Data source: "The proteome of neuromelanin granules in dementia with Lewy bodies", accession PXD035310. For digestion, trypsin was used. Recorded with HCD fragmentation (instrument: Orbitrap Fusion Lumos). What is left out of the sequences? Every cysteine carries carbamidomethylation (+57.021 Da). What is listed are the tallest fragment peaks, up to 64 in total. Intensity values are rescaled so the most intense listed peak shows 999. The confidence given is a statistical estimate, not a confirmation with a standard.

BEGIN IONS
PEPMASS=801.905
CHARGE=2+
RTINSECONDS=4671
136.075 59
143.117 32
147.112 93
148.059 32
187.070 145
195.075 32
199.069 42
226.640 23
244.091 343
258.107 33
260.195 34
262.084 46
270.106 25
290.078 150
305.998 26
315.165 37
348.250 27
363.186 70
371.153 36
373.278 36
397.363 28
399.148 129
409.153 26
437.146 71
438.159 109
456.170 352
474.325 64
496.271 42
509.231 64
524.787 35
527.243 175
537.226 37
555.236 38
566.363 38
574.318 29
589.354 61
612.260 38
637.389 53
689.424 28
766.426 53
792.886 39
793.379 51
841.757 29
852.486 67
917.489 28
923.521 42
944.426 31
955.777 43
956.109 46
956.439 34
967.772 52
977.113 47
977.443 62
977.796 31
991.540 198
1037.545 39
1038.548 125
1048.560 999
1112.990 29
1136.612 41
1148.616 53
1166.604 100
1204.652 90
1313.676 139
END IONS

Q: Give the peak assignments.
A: {"y1 +K": 147.112, "y2 +L": 260.195, "y3 +L": 373.278, "y4 +T": 474.325, "y5 +Y": 637.389, "y6 +E": 766.426, "y8 +PQ": 991.540, "y8^2+": 496.271, "y9 +G": 1048.560, "y9^2+": 524.787, "y10^2+ +V": 574.318, "y11 +G": 1204.652, "b3 +[Gln->pyro-Glu]-QTG": 270.106, "b4 +E": 399.148, "b5 +G": 456.170, "b6 +V": 555.236, "b7 +G": 612.260, "b2-H2O": 195.075, "b5-H2O": 438.159, "b6-H2O": 537.226, "a4": 371.153, "a6": 527.243, "p-H2O^2+": 792.886, "p-NH3^2+": 793.379, "internal-GE": 187.070, "internal-GEG": 244.091, "internal-QE": 258.107, "imm. Y": 136.075}

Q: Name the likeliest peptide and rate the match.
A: [Gln->pyro-Glu]-QTGEGVGPQEYTLLK (0.99)

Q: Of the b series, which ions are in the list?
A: b3, b4, b5, b6 and b7.

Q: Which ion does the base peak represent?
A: Peak m/z 1048.560 -> y9: the last 9 residues (GPQEYTLLK), charge 1+.

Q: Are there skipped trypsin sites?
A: None.

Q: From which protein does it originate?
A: Leucine--tRNA ligase, cytoplasmic (LARS1, Q9P2J5), residues 254 to 268.